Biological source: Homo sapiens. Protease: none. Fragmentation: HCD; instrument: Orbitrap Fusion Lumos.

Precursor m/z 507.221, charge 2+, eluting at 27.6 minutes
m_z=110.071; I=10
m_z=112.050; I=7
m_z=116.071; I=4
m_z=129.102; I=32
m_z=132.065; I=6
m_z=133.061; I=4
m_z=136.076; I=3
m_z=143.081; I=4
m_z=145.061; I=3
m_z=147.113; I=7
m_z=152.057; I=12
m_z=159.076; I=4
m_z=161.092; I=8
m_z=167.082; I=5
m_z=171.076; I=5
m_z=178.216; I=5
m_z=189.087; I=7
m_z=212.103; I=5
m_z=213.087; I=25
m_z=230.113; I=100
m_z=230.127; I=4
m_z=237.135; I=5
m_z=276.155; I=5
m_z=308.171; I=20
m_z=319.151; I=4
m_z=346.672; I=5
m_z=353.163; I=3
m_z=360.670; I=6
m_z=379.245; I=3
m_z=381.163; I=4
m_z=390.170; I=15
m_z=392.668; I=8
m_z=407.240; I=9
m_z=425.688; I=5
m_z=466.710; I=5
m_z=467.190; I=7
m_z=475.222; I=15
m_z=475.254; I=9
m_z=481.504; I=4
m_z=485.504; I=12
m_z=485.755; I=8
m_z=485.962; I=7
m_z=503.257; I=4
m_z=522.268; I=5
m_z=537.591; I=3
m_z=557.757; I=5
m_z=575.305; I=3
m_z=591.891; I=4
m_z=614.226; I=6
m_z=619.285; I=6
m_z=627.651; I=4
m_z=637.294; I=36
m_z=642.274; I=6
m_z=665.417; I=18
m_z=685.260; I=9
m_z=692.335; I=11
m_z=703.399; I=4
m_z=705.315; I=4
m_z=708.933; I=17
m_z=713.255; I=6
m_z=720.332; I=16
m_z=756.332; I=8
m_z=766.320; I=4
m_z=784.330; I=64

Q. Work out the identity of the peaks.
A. 133.061 = y1 +N, 230.113 = y2 +P, 308.171 = b3 +VAH, 407.240 = b4 +V, 522.268 = b5 +D, 637.294 = b6 +D, 319.151 = b6++, 784.330 = b7 +M(ox), 392.668 = b7++, 212.103 = y2-H2O, 213.087 = y2-NH3, 642.274 = y6-CH4SO, 619.285 = b6-H2O, 720.332 = b7-CH4SO, 766.320 = b7-H2O, 379.245 = a4, 756.332 = a7, 475.222 = precursor-CH4SO++, 237.135 = internal HV, 467.190 = internal HVDD, 110.071 = immonium H

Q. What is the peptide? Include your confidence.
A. VAHVDDM(ox)PN, probability 0.99